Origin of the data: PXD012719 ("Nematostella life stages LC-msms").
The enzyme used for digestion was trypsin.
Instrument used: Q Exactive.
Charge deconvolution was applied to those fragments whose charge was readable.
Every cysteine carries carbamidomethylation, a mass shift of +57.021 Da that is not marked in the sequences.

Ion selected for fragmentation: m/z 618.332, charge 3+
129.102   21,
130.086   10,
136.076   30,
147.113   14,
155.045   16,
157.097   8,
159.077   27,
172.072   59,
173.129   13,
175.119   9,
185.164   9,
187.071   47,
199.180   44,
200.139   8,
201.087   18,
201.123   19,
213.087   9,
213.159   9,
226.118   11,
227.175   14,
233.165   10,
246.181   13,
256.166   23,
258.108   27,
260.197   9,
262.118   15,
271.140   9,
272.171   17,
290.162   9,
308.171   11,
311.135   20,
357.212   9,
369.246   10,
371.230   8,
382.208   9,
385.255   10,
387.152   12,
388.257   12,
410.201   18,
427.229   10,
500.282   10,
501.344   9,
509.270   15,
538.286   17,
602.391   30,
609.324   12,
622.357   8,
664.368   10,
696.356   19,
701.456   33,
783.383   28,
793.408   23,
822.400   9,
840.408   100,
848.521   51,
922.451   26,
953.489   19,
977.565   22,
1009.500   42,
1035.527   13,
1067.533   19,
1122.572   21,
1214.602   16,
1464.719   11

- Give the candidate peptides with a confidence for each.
  GNVGVVLFNLGSSAYEVK 99%

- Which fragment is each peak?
  147.113 (y1 +K), 246.181 (y2 +V), 538.286 (y4 +YE), 609.324 (y5 +A), 696.356 (y6 +S), 783.383 (y7 +S), 840.408 (y8 +G), 953.489 (y9 +L), 1067.533 (y10 +N), 1214.602 (y11 +F), 172.072 (b2 +GN), 271.140 (b3 +V), 427.229 (b5 +GV), 129.102 (y1-18), 130.086 (y1-17), 357.212 (y3-18), 822.400 (y8-18), 155.045 (b2-17), 311.135 (b4-17), 410.201 (b5-17), 509.270 (b6-17), 622.357 (b7-17), 256.166 (internal VGV), 136.076 (Imm-Y)